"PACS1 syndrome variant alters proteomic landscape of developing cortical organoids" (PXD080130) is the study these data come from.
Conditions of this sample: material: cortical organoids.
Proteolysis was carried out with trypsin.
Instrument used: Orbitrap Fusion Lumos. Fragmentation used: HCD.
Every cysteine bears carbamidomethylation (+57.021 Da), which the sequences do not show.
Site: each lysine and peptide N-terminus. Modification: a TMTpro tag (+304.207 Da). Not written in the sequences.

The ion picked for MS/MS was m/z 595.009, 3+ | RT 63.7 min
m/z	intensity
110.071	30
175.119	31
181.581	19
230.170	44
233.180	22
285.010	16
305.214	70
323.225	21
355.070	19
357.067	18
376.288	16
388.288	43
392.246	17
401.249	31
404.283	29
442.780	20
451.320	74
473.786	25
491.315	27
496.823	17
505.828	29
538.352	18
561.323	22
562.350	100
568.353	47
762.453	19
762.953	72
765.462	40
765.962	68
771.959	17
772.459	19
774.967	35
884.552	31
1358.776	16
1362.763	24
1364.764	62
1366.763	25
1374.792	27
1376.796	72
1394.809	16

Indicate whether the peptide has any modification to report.
Yes, the peptide has phosphorylation on S9.

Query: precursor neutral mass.
Neutral mass = 3 × (m/z − 1.00728) = 1782.005 Da.

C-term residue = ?
Lysine (K).

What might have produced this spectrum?
VSPGRPPGS[Phospho]IK
Confidence: 99%

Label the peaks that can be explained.
cleaved tag = 305.214 | a1 = 376.288 | b5-H2O^2 = 392.246 | b5^2 = 401.249 | b1 = 404.283 | y6-H3PO4^2 = 442.780 | y1 = 451.320 | b2 = 491.315 | b9-H3PO4^2 = 561.323 | precursor-H3PO4^3 = 562.350 | y6-H3PO4 = 884.552

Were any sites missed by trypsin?
Count: 0.